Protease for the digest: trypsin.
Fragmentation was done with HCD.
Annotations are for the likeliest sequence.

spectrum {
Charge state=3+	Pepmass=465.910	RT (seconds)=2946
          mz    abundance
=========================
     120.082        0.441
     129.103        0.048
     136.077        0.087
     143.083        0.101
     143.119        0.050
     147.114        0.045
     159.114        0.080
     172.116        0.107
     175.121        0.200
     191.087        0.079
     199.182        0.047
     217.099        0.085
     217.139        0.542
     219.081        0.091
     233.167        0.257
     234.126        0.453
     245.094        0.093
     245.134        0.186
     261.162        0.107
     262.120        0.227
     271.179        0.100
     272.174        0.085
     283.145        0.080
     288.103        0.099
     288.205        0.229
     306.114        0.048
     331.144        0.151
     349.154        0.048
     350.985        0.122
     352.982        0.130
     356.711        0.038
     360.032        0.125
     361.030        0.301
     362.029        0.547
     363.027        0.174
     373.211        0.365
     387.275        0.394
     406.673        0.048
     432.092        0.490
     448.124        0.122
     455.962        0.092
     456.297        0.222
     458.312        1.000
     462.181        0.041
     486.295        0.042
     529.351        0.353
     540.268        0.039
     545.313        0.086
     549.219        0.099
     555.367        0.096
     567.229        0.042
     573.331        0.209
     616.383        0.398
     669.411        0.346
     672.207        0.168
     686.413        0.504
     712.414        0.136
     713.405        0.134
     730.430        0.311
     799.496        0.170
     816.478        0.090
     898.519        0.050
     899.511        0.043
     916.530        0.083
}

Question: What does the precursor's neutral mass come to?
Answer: 1394.708 Da, obtained as 3 × (m/z − 1.00728).

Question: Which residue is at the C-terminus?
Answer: R, that is, arginine.

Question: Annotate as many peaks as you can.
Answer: 175.121: y1 | 288.205: y2 | 387.275: y3 | 458.312: y4 | 529.351: y5 | 616.383: y6 | 730.430: y7 | 916.530: y9 | 262.120: b2 | 349.154: b3 | 567.229: b5 | 271.179: y2-17 | 712.414: y7-18 | 713.405: y7-17 | 356.711: y7-18^2+ | 898.519: y9-18 | 899.511: y9-17 | 245.094: b2-17 | 331.144: b3-18 | 462.181: b4-18 | 549.219: b5-18 | 234.126: a2 | 143.083: int. AA | 191.087: int. SM-28 | 219.081: int. SM | 288.103: int. SMS-18 | 306.114: int. SMS | 120.082: imm(F)

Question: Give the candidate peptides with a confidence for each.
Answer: NFSMSVNSAAVLR
Conf.: near certain, 99%
Could also be: none in contention

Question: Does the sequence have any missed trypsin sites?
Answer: Zero.